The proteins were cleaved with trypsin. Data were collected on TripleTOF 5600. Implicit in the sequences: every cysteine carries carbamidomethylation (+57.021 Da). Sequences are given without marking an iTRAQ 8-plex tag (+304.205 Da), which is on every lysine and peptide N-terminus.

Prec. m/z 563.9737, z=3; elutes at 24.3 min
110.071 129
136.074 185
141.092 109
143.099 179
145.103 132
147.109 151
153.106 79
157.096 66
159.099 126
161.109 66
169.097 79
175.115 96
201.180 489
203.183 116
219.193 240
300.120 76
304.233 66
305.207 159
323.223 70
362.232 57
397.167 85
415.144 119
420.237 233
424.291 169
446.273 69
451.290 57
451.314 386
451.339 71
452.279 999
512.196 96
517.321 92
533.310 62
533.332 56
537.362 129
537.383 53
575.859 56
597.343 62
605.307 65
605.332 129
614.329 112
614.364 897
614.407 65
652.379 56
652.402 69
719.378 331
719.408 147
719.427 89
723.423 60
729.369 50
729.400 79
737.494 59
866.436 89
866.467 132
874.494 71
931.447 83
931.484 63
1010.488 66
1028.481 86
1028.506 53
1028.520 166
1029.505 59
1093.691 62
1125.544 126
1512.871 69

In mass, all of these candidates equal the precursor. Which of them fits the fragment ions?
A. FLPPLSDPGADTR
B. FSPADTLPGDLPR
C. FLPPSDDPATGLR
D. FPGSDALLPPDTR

C fits best. Counting the matched b and y ions gives 4 for A, 1 for B, 7 for C and 1 for D.

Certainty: 0.99
Peak assignments: int. PSD 300.12, int. PSDD 415.14, a1 424.29, y4 446.27, b1 452.28, int. PPSDD 512.20, a2 537.36, y6-NH3 597.34, y6 614.36, y7 729.40, y9 931.45, y10-H2O 1010.49, y10 1028.51, y10 iso1 1029.51, y11 1125.54